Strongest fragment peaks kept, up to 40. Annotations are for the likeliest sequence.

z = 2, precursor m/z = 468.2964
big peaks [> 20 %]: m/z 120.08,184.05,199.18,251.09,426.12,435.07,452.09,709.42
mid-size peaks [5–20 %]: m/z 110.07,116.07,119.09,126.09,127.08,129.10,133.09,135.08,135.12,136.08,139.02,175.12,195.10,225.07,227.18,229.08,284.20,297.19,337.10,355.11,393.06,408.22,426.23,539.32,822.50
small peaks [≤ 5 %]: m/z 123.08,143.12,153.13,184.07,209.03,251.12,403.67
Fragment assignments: 135.12 is y1-H2O | 153.13 is y1 | 199.18 is a2 | 227.18 is b2 | 284.20 is b3 | 297.19 is y3 | 408.22 is y4-H2O | 426.23 is y4 | 539.32 is y5 | 709.42 is y7 | 822.50 is y8
Top hit: ILGLIESGK(+6.02)
Confidence in the match: 99%
Mods: a heavy SILAC label on K9
Bonds covered: 7 of 8
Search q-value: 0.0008
Protein's organism: Mus musculus
Residues whose order the peaks leave open: S7-G8

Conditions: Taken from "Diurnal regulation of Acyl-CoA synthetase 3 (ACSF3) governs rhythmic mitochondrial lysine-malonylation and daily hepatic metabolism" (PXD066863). The origin of the sample is Mus musculus. Liver extracts in 8 M urea with inhibitors, mixed with heavy SILAC reference, reduced, alkylated, LysC/trypsin digested, HLB desalted; anti-malonyl-lysine immunoaffinity enrichment; nanoLC C18 90-min gradient on Orbitrap Exploris 480. Experimental condition: material: liver; genotype: Acsf3 knockdown (sh-Acsf3); time: 21 hour; extract: anti-malonyl-lysine antibody enrichment; spike-in: heavy SILAC liver reference mix. Digestion of the proteins employed trypsin. Recorded with HCD fragmentation (instrument: Orbitrap Exploris 480).